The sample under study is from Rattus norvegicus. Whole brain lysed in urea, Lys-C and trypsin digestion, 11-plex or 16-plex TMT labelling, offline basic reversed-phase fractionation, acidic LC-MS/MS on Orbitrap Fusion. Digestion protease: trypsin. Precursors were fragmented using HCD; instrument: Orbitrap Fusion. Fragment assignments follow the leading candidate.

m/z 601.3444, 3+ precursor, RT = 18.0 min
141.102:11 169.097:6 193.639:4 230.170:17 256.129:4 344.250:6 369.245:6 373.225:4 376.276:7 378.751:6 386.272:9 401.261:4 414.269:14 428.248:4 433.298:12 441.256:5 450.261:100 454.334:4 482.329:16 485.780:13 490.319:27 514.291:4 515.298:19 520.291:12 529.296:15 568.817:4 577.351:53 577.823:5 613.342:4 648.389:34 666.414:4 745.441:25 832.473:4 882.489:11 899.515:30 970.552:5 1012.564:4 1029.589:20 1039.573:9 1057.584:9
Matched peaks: 376.276 -> y1+ +K[TMT6plex], 433.298 -> y2+ +G, 490.319 -> y3+ +G, 577.351 -> y4+ +S, 648.389 -> y5+ +A, 745.441 -> y6+ +P, 373.225 -> y6++, 832.473 -> y7+ +S, 386.272 -> b1+ +[TMT6plex]-R, 193.639 -> b1++, 899.515 -> b6+, 450.261 -> b6++, 970.552 -> b7+ +A, 485.780 -> b7++, 1057.584 -> b8+ +S, 529.296 -> b8++, 577.823 -> b9++ +P, 613.342 -> b10++ +A, 482.329 -> b2-NH3+, 666.414 -> b4-NH3+, 882.489 -> b6-NH3+, 441.256 -> b6-H2O++, 1039.573 -> b8-H2O+, 520.291 -> b8-H2O++, 568.817 -> b9-H2O++, 1029.589 -> a8+, 141.102 -> int. PA-CO, 169.097 -> int. PA, 256.129 -> int. ASP, 230.170 -> intact tag
Best match: [TMT6plex]-RLPSTDASPASGGK[TMT6plex] (high, 99%)
Modifications: a TMT 6/10/11-plex tag on the N-terminus and a TMT 6/10/11-plex tag on K14
Monoisotopic mass: 1801.0100 Da
Explained intensity: 87%
Observed mass: 1801.011 Da